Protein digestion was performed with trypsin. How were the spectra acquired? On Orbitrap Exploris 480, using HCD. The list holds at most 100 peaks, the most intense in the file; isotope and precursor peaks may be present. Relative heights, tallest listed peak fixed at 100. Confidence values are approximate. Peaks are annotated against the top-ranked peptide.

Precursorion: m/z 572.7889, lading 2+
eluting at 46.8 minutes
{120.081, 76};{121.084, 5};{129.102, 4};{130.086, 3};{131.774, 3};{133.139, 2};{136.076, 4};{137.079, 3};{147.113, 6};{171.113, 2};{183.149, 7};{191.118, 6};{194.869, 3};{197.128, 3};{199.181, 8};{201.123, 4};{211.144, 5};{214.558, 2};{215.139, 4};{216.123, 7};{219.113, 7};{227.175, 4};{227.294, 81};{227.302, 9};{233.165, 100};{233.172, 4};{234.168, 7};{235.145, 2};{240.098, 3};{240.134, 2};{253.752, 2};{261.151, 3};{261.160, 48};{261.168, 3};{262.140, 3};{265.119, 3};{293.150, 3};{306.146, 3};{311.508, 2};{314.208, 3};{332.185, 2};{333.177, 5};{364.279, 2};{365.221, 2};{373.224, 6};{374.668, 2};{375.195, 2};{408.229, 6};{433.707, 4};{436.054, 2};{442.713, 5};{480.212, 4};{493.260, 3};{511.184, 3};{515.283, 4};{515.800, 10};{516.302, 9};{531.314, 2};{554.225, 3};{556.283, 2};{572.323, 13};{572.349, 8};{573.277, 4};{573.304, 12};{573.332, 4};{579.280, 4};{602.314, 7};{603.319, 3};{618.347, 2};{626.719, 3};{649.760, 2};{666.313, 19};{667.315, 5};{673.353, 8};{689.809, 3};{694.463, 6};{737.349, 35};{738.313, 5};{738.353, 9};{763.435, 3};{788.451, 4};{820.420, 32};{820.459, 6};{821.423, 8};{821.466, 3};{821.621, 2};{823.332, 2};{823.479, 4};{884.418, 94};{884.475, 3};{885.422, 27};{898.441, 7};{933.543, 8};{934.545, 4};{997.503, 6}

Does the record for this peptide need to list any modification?
Yes. Modification entry: oxidation on M7.

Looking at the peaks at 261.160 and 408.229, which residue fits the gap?
A gap of 147.069 fits phenylalanine (F), residue mass 147.068.

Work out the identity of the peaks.
y1	147.113
y2	262.140
y3	333.177
y4	480.212
y5	579.280
y6	666.313
y7	737.349
y8	884.418
y8++	442.713
y9	997.503
b2	261.160
b3	408.229
y1-H2O	129.102
y1-NH3	130.086
y5-CH4SO	515.283
y6-CH4SO	602.314
y7-CH4SO	673.353
y8-CH4SO	820.420
y8-H2O++	433.707
a2	233.165
internal FA-CO	191.118
internal FA	219.113
internal FAS	306.146
imm(F)	120.081
imm(F) isotope	121.084
a2 isotope	234.168
y6-CH4SO isotope	603.319
y6 isotope	667.315
y7 isotope	738.353
y8-CH4SO isotope	821.423
y8 isotope	885.422

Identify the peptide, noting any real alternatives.
1. FLFASVM[+15.9949]ADK (99%)

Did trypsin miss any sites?
It has none.

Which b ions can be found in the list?
b2 and b3.

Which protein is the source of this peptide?
Sortilin (SORT1, Q99523), residues 312 to 321.